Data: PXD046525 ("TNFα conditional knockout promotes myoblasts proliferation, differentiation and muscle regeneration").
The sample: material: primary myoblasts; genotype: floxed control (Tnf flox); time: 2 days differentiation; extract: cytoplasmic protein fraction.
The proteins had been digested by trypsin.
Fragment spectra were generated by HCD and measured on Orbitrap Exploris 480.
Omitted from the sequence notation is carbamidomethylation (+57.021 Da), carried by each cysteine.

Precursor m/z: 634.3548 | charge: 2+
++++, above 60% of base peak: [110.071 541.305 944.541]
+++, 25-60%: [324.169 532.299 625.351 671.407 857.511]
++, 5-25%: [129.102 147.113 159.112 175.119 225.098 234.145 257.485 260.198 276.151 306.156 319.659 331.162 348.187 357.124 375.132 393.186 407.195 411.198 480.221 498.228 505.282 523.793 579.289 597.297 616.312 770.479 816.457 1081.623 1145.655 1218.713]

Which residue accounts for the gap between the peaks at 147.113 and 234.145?
Delta = 87.032; match: serine (S) (residue mass 87.032).

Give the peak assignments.
147.113 -> y1+ +K; 234.145 -> y2+ +S; 348.187 -> y3+ +N; 671.407 -> y6+ +PLL; 770.479 -> y7+ +V; 857.511 -> y8+ +S; 944.541 -> y9+ +S; 541.305 -> y10++ +H; 324.169 -> b3+ +SVH; 411.198 -> b4+ +S; 498.228 -> b5+ +S; 597.297 -> b6+ +V; 129.102 -> y1-H2O+; 331.162 -> y3-NH3+; 532.299 -> y10-H2O++; 306.156 -> b3-H2O+; 393.186 -> b4-H2O+; 480.221 -> b5-H2O+; 579.289 -> b6-H2O+; 159.112 -> a2+; 625.351 -> precursor-H2O++; 225.098 -> internal-HS; 110.071 -> H immonium

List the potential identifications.
SVHSSVPLLNSK
Match confidence: confident, 99%
Lower-ranked matches: none in contention

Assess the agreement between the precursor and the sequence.
The m/z calculates to 634.3539, so the error is +1.5 ppm.

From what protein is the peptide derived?
Acetyl-CoA carboxylase 1 (Acaca, Q5SWU9), residues 1904 to 1915.